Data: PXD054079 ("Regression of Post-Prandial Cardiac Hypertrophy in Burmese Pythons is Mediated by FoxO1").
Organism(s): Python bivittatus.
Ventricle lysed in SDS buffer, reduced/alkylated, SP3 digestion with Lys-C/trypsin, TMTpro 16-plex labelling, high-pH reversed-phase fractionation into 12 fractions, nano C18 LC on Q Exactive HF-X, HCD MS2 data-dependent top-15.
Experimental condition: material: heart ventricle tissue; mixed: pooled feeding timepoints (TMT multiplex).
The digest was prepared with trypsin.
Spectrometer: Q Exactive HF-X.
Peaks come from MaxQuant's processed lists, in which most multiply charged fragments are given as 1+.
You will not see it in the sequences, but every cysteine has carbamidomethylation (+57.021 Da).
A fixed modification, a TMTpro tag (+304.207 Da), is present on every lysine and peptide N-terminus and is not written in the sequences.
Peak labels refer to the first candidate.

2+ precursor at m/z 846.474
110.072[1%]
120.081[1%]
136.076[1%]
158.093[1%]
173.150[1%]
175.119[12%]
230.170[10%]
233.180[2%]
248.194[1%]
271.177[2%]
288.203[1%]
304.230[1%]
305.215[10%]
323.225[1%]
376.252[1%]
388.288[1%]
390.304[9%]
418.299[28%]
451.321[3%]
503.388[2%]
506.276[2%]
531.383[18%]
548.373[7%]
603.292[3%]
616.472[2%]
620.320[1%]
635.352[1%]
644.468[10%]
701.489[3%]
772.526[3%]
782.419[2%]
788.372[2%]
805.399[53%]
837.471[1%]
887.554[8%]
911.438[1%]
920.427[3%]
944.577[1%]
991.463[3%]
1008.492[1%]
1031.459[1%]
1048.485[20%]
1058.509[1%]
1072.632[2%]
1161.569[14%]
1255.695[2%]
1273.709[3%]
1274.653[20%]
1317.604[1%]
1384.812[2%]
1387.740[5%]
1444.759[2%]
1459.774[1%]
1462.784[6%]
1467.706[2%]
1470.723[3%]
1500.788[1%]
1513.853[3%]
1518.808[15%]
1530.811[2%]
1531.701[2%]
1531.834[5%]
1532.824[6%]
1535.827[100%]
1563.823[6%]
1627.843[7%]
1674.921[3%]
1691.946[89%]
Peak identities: 175.119: y1 +R; 288.203: y2 +I; 506.276: y4 +SM; 620.320: y5 +N; 805.399: y7 +GQ; 920.427: y8 +D; 991.463: y9 +A; 1048.485: y10 +G; 1161.569: y11 +I; 1274.653: y12 +L; 418.299: b1 +L; 531.383: b2 +L; 644.468: b3 +I; 701.489: b4 +G; 772.526: b5 +A; 887.554: b6 +D; 944.577: b7 +G; 1072.632: b8 +Q; 1273.709: b10 +NS; 158.093: y1-NH3; 271.177: y2-NH3; 603.292: y5-NH3; 788.372: y7-NH3; 1031.459: y10-NH3; 1255.695: b10-H2O; 390.304: a1; 503.388: a2; 616.472: a3; 837.471: parent-H2O 2+; 1691.946: parent; 305.215: cleaved tag
Leading candidate: LLIGADGQNSMIR (confidence 99%)
Mods: only the fixed ones | Elemental formula: C66[13C]7H127N19[15N]2O22S | Monoisotopic mass: 1690.9361 Da | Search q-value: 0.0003 | Source protein: Ubiquinone biosynthesis monooxygenase COQ6, mitochondrial (COQ6, A0A9F2R3M0) | Protein positions: 214-226 | Observed mass: 1690.933 Da | Order not shown by the fragments: none